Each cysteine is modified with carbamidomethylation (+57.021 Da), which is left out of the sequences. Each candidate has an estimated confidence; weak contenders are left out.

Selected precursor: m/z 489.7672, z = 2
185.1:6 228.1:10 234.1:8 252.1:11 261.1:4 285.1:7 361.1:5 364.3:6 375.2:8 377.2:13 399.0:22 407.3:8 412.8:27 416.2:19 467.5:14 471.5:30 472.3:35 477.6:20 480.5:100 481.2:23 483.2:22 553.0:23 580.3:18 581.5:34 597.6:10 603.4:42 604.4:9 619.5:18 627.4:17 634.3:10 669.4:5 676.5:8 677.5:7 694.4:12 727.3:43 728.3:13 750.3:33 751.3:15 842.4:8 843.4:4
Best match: FHR[Label:13C(6)15N(4)]EFPK[Label:13C(6)15N(2)]
Chance of being right: 0.99
Modifications: a heavy SILAC label on R3 and a heavy SILAC label on K7 | Molecular formula: C34[13C]12H65N7[15N]6O10 | Calculated mass: 977.5202 Da | Precursor mass error: -0.4 ppm | Matched intensity: 37% | Cleavages seen: 5 of 6 | Order not fixed by the main ion series: R3-E4
Fragment matches:
252.1: y2+
694.4: y5+
416.2: y6++
285.1: b2+
580.3: b4+
727.3: b5+
364.3: b5++
412.8: b6++
234.1: y2-H2O+
407.3: y6-H2O++
480.5: precursor-H2O++
728.3: b5+ isotope

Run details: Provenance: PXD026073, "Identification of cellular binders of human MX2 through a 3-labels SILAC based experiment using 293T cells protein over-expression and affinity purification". Organism(s): Homo sapiens. Conditions of this sample: strain: 293T; material: cell lysate; extract: streptavidin affinity purification. Digestion protease: trypsin. Which instrument? LTQ Orbitrap Velos. MS2 resolution: low (0.5 m/z tolerance).